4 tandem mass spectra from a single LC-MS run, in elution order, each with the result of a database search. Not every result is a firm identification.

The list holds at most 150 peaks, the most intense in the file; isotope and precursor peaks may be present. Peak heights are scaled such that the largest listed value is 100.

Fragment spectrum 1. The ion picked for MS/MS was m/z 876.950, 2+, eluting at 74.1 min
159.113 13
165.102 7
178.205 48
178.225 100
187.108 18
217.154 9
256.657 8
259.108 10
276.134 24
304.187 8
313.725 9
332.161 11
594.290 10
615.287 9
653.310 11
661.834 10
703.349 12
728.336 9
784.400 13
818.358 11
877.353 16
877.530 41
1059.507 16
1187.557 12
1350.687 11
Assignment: FQQGK(+114.04)DLQQYVSVV [very likely, 90%]
Bonds covered: 6 of 13 | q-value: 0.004 | Organism: Homo sapiens | Stretches of unproven order: F1-Q2, Q3-K5, D6-Q8, Y10-V11
Annotated peaks: 217.154 is y2, 304.187 is y3, 276.134 is b2, 703.349 is b5, 1059.507 is b8, 1187.557 is b9, 594.290 is b9^2, 259.108 is b2-NH3

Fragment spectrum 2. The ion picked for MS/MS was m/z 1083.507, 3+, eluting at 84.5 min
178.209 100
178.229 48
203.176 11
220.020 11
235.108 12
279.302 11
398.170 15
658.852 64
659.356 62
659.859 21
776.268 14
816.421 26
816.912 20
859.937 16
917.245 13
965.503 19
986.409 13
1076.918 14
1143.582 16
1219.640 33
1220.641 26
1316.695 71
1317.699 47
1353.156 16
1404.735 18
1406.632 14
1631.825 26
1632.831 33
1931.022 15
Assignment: YAYFN(+0.98)GC(+57.02)SSPTAPLSPMSPPGYK(+114.04)LVTGDR [toss-up, 60%]; alternatively anything else [toss-up, 40%]
Annotated peaks: 1219.640 is y10, 1316.695 is y11, 658.852 is y11^2, 1631.825 is y14, 816.421 is y14^2, 859.937 is y15^2, 235.108 is b2, 398.170 is b3, 659.356 is y11^2 isotope, 659.859 is y11^2 2nd isotope, 1220.641 is y10 isotope, 1317.699 is y11 isotope, 1632.831 is y14 isotope

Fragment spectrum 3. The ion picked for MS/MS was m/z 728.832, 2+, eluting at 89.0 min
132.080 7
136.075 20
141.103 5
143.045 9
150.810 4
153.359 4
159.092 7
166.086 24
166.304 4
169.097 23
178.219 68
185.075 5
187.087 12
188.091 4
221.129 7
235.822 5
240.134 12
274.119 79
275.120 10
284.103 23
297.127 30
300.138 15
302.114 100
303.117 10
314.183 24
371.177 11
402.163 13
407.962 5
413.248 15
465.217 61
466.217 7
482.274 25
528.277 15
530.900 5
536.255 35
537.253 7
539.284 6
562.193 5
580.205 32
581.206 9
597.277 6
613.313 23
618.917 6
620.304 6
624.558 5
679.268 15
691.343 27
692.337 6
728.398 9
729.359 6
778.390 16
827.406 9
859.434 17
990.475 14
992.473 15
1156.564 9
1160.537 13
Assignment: DWYDVK(+114.04)APAMF [near certain, 99%]
Bonds covered: 7 of 10 | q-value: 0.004 | Organism: Homo sapiens | Stretches of unproven order: D1-W2, Y3-D4, P8-A9
Annotated peaks: 166.086 is y1, 297.127 is y2, 465.217 is y4, 536.255 is y5, 778.390 is y6, 302.114 is b2, 580.205 is b4, 679.268 is b5, 1160.537 is b9, 284.103 is b2-H2O, 562.193 is b4-H2O, 274.119 is a2, 141.103 is int AP-CO, 169.097 is int AP, 240.134 is int APA, 300.138 is int PAM, 314.183 is int K(+114.04)A, 371.177 is int APAM, 413.248 is int VK(+114.04)A, 482.274 is int K(+114.04)APA, 528.277 is int DVK(+114.04)A, 620.304 is int YDVK(+114.04), 136.075 is immonium Y, 159.092 is immonium W, 275.120 is a2 isotope, 303.117 is b2 isotope, 466.217 is y4 isotope, 537.253 is y5 isotope, 581.206 is b4 isotope

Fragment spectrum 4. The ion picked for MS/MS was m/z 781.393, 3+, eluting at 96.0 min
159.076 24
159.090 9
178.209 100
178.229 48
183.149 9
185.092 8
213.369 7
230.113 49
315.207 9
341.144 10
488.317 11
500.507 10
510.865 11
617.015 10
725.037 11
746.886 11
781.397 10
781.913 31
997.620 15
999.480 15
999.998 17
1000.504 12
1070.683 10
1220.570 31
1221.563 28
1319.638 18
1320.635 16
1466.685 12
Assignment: SAALPIFSSFVSNWDEATK(+114.04)R at M+2 [very likely, 90%]
Bonds covered: 6 of 19 | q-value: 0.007 | Organism: Homo sapiens | Stretches of unproven order: S1-A2, P5-S9, S12-R20
Annotated peaks: 1220.570 is y9, 1319.638 is y10, 1466.685 is y11, 999.480 is y16^2, 159.076 is b2, 230.113 is b3, 159.090 is immonium W, 1320.635 is y10 isotope

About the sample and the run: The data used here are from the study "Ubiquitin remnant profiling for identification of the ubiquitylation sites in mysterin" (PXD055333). The material is from Homo sapiens. Recorded for this sample: strain: HEK293T; material: cells; genotype: mysterin wild type overexpression; extract: K-ε-GG ubiquitin remnant peptide enrichment. Enzymatic digestion was performed using trypsin. Fragmentation: HCD; instrument: Orbitrap Fusion Lumos.